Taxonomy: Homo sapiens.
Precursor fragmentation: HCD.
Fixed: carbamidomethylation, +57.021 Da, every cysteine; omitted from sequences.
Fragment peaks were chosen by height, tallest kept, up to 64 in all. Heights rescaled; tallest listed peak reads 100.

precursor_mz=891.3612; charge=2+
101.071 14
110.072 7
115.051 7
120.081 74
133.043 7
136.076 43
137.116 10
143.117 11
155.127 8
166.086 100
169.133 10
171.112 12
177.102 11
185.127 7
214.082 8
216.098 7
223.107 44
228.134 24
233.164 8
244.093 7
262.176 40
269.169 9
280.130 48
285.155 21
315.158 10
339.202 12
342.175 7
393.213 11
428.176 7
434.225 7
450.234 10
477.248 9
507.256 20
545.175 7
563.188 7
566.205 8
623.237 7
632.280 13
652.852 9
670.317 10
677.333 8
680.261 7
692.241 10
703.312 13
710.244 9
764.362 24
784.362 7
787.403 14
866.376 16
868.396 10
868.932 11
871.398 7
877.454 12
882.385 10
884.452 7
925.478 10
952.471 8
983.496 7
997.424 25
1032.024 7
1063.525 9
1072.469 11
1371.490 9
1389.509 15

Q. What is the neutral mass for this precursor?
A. First m/z − 1.00728, then × 2: 1780.708 Da.

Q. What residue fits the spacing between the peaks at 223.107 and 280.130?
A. The peaks are 57.023 apart, matching glycine (G) with residue mass 57.021.

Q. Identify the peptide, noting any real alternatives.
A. GSSGGGCFGGSSGGYGGLGGF (prob. 0.99)

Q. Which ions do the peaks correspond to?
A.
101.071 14 unknown
110.072 7 unknown
115.051 7 int. GG
120.081 74 immonium F
133.043 7 immonium C(cam)
136.076 43 immonium Y
137.116 10 unknown
143.117 11 int. GL-CO
155.127 8 unknown
166.086 100 y1
169.133 10 unknown
171.112 12 int. GL
177.102 11 unknown
185.127 7 unknown
214.082 8 b3-H2O
216.098 7 unknown
223.107 44 y2
228.134 24 int. GGL
233.164 8 unknown
244.093 7 unknown
262.176 40 unknown
269.169 9 unknown
280.130 48 y3
285.155 21 int. GGLG
315.158 10 unknown
339.202 12 unknown
342.175 7 unknown
393.213 11 y4
428.176 7 unknown
434.225 7 unknown
450.234 10 y5
477.248 9 unknown
507.256 20 y6
545.175 7 b7-H2O
563.188 7 b7
566.205 8 unknown
623.237 7 unknown
632.280 13 unknown
652.852 9 unknown
670.317 10 y7
677.333 8 unknown
680.261 7 unknown
692.241 10 b8-H2O
703.312 13 unknown
710.244 9 unknown
764.362 24 unknown
784.362 7 y9
787.403 14 unknown
866.376 16 unknown
868.396 10 unknown
868.932 11 unknown
871.398 7 y10
877.454 12 unknown
882.385 10 unknown
884.452 7 unknown
925.478 10 unknown
952.471 8 unknown
983.496 7 unknown
997.424 25 unknown
1032.024 7 unknown
1063.525 9 unknown
1072.469 11 y13
1371.490 9 b17-H2O
1389.509 15 b17

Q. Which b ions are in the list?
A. b7 and b17.

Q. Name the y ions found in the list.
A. y1, y2, y3, y4, y5, y6, y7, y9, y10 and y13.